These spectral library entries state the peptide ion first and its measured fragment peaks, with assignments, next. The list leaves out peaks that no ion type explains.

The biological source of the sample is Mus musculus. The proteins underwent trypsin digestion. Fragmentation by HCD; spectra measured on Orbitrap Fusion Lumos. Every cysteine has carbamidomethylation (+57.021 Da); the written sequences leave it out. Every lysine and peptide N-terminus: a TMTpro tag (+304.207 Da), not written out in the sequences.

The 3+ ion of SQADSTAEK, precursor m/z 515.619
145.097,89 [int TA-CO] / 155.081,55 [int TA-H2O]
173.092,154 [int TA] / 187.071,116 [int AD]
201.087,82 [int AE] / 281.680,159 [y2-H2O++]
305.214,190 [tag ion] / 392.246,221 [b1]
451.320,999 [y1] / 492.312,59 [a2]
502.295,131 [b2-H2O] / 520.305,879 [b2]
562.353,230 [y2-H2O] / 574.316,101 [b3-NH3]
580.363,901 [y2] / 591.343,382 [b3]
651.400,487 [y3] / 706.370,647 [b4]
752.451,53 [y4] / 765.404,54 [a5]
775.391,323 [b5-H2O] / 793.401,156 [b5]
876.440,152 [b6-H2O] / 894.450,68 [b6]
Certainty: confident